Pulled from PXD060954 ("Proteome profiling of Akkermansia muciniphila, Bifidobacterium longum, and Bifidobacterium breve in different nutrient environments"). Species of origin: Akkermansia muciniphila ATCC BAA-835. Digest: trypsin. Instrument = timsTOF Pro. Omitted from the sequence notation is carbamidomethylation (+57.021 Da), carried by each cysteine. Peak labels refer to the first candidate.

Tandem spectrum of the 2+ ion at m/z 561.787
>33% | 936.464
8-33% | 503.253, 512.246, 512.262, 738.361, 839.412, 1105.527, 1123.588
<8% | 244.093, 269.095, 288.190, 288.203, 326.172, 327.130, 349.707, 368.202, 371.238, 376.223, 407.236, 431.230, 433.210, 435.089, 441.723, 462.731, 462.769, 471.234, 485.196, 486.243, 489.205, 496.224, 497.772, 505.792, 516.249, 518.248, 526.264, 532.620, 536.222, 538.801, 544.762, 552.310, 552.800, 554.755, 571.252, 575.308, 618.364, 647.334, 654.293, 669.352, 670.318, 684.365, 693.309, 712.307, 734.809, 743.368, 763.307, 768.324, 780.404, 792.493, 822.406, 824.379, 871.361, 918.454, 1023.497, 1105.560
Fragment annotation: y5 = 575.308, y6 +Y = 738.361, y7 +T = 839.412, y8 +P = 936.464, y9 +S = 1023.497, y9(2+) = 512.246, y8-H2O = 918.454, y9-H2O(2+) = 503.253, PTYA internal = 433.210
Likeliest peptide: VSPTYAELDK
Probability: 99%
Chemical formula: C50H79N11O18
Theoretical neutral mass: 1121.5605 Da
Intensity explained: 50%
Bonds covered: 5 of 9
Species: Akkermansia muciniphila
Neutral mass: 1121.559 Da
Peptide ends: one end was not made by the enzyme
Order not shown by the fragments: A6-K10